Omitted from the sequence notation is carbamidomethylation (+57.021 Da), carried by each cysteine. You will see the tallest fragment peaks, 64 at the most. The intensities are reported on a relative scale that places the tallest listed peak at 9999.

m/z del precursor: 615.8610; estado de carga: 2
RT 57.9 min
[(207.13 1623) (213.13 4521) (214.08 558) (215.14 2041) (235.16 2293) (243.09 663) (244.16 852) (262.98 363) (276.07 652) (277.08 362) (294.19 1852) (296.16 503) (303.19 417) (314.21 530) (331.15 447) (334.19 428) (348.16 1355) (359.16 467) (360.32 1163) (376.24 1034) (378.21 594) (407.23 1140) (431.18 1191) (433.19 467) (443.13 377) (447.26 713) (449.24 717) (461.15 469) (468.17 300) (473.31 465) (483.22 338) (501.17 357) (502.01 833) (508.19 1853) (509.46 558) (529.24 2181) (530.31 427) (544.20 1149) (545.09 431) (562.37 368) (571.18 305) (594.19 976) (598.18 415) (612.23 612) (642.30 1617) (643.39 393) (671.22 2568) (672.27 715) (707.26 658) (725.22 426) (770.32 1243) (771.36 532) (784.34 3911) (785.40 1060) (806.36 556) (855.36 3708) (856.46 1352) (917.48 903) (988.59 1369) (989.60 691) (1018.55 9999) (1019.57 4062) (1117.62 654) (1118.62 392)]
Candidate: LVYALYTIFK (firm)
Protein: Actin-like segregation protein (alfA, S5DTP8); Position in protein: 88-97; Organism: Bacillus subtilis; Precursor neutral mass: 1229.707 Da
Peak annotations:
[(207.13 1623)[unassigned] (213.13 4521)[b_2] (214.08 558)[unassigned] (215.14 2041)[unassigned] (235.16 2293)[unassigned] (243.09 663)[unassigned] (244.16 852)[unassigned] (262.98 363)[unassigned] (276.07 652)[y_2-18] (277.08 362)[unassigned] (294.19 1852)[y_2] (296.16 503)[unassigned] (303.19 417)[unassigned] (314.21 530)[unassigned] (331.15 447)[unassigned] (334.19 428)[unassigned] (348.16 1355)[a_3] (359.16 467)[unassigned] (360.32 1163)[unassigned] (376.24 1034)[b_3] (378.21 594)[unassigned] (407.23 1140)[y_3] (431.18 1191)[unassigned] (433.19 467)[unassigned] (443.13 377)[unassigned] (447.26 713)[b_4] (449.24 717)[unassigned] (461.15 469)[unassigned] (468.17 300)[unassigned] (473.31 465)[unassigned] (483.22 338)[unassigned] (501.17 357)[unassigned] (502.01 833)[unassigned] (508.19 1853)[y_4] (509.46 558)[unassigned] (529.24 2181)[unassigned] (530.31 427)[unassigned] (544.20 1149)[unassigned] (545.09 431)[unassigned] (562.37 368)[unassigned] (571.18 305)[unassigned] (594.19 976)[unassigned] (598.18 415)[unassigned] (612.23 612)[unassigned] (642.30 1617)[unassigned] (643.39 393)[unassigned] (671.22 2568)[y_5] (672.27 715)[y_5+i] (707.26 658)[unassigned] (725.22 426)[unassigned] (770.32 1243)[unassigned] (771.36 532)[unassigned] (784.34 3911)[y_6] (785.40 1060)[y_6+i] (806.36 556)[b_7-18] (855.36 3708)[y_7] (856.46 1352)[y_7+i] (917.48 903)[unassigned] (988.59 1369)[unassigned] (989.60 691)[unassigned] (1018.55 9999)[y_8] (1019.57 4062)[y_8+i] (1117.62 654)[y_9] (1118.62 392)[y_9+i]]

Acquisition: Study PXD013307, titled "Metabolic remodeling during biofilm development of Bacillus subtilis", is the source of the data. The sample originates from Bacillus subtilis subsp. subtilis NCIB 3610 = ATCC 6051 = DSM 10. Proteins were proteolysed with trypsin. Tandem mass spectra were obtained by HCD. Low-resolution MS/MS; allow 0.5 m/z on fragment masses.